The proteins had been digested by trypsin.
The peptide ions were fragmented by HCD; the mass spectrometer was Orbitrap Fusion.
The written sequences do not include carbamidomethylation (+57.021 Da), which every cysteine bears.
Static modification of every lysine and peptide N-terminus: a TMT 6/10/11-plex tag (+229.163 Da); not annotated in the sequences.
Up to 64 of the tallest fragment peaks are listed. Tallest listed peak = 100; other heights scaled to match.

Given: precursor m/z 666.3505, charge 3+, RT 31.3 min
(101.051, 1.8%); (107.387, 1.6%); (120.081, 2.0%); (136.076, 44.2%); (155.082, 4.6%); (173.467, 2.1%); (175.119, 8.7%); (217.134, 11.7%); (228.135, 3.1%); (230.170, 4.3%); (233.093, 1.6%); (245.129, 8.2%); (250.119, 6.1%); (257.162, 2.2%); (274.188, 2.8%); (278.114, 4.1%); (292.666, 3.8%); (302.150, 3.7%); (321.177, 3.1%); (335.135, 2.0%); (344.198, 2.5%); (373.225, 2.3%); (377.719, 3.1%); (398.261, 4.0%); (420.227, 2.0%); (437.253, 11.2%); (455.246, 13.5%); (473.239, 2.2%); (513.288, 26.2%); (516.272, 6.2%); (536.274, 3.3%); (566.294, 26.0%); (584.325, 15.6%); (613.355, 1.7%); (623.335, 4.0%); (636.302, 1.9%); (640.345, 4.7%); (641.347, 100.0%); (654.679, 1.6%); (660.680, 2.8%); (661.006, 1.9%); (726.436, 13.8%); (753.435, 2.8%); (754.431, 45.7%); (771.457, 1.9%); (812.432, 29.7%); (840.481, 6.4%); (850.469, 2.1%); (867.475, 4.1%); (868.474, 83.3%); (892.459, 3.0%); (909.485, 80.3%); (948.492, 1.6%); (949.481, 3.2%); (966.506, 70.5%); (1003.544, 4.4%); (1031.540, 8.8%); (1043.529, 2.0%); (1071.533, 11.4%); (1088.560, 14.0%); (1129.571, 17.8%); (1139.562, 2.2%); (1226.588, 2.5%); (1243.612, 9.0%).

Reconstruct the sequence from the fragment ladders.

The precursor ion at m/z 666.3505 carries charge 3+, so its neutral mass is 1996.030 Da.

y-ion series, C-terminus onward, starting at 19.018 (water plus a proton):
y1 175.119: +156.101 = R
y2 274.188: +99.069 = V
y3 437.253: +163.065 = Y
y4 566.294: +129.041 = E
y6 812.432: +246.138 = a gap that fits F + V (order open)
y7 909.485: +97.053 = P
y8 966.506: +57.021 = G
y9 1129.571: +163.065 = Y
y10 1243.612: +114.041 = N
Going from the last y ion to the whole peptide (MH+): 753.42 = unidentified residues

Start at 1.007 (a proton) and follow the b series from the N-terminus:
b2 398.261: +397.254 = a gap that fits A + P, after taking off the terminal +229.16 (order open)
b3 513.288: +115.027 = D
b4 584.325: +71.037 = A
b5 641.347: +57.022 = G
b6 754.431: +113.084 = L/I
b7 868.474: +114.043 = N
b8 1031.540: +163.066 = Y
b9 1088.560: +57.020 = G

Combined: <397.254>DAGLNYGP<246.138>EYVR. These steps give only the mass of each gap. Each L may be isoleucine.

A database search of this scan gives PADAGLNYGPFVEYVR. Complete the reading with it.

397.254 Da is (tmt)-PA, whose residues add up to 397.253.
246.138 Da is FV, whose residues add up to 246.137.
Peptide mass: 1996.026 Da (calculated).

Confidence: very strong
Fragment assignments: 120.081 [Imm-F], 136.076 [Imm-Y], 155.082 [internal-GP], 175.119 [y(1)], 217.134 [internal-PF-CO], 228.135 [internal-LN], 230.170 [cleaved tag], 245.129 [internal-PF], 250.119 [internal-NY-CO], 257.162 [y(2)-NH3], 274.188 [y(2)], 278.114 [internal-NY], 302.150 [internal-GPF], 335.135 [internal-NYG], 344.198 [internal-PFV], 398.261 [b(2)], 420.227 [y(3)-NH3], 437.253 [y(3)], 455.246 [y(7)++], 473.239 [internal-PFVE], 513.288 [b(3)], 566.294 [y(4)], 584.325 [b(4)], 613.355 [a(5)], 623.335 [b(5)-H2O], 636.302 [internal-PFVEY], 641.347 [b(5)], 660.680 [precursor-NH3+++], 726.436 [a(6)], 754.431 [b(6)], 812.432 [y(6)], 840.481 [a(7)], 850.469 [b(7)-H2O], 868.474 [b(7)], 892.459 [y(7)-NH3], 909.485 [y(7)], 948.492 [y(8)-H2O], 949.481 [y(8)-NH3], 966.506 [y(8)], 1003.544 [a(8)], 1031.540 [b(8)], 1071.533 [b(9)-NH3], 1088.560 [b(9)], 1129.571 [y(9)], 1226.588 [y(10)-NH3], 1243.612 [y(10)]